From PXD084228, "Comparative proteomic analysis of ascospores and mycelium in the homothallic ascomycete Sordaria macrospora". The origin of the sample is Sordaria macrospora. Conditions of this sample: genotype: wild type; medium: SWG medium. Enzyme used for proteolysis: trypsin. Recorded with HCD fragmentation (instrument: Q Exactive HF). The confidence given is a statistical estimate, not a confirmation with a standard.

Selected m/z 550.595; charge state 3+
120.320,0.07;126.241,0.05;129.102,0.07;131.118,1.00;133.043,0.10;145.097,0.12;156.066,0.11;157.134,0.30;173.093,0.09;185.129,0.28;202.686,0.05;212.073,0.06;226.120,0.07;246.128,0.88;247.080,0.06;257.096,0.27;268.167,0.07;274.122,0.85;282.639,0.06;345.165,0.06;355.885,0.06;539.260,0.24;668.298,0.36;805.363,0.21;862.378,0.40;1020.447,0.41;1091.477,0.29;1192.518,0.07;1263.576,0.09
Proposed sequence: LC[Carbamidomethyl]IATAGTGHEYNSR (prob. 99%)
Modifications: carbamidomethylation on C2
Formula: C68H108N22O24S
Calculated mass: 1648.7628 Da
Cleavages seen: 9 of 14
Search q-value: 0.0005
Residues whose order the peaks leave open: L1-C2, G7-T8, Y12-R15
Ions assigned: 539.26: y4, 668.30: y5 +E, 805.36: y6 +H, 862.38: y7 +G, 1020.45: y9 +GT, 1091.48: y10 +A, 1192.52: y11 +T, 1263.58: y12 +A, 274.12: b2 +LC[Carbamidomethyl], 246.13: a2, 145.10: internal AT-CO, 157.13: internal IA-CO, 173.09: internal AT, 185.13: internal IA, 133.04: imm C(cam)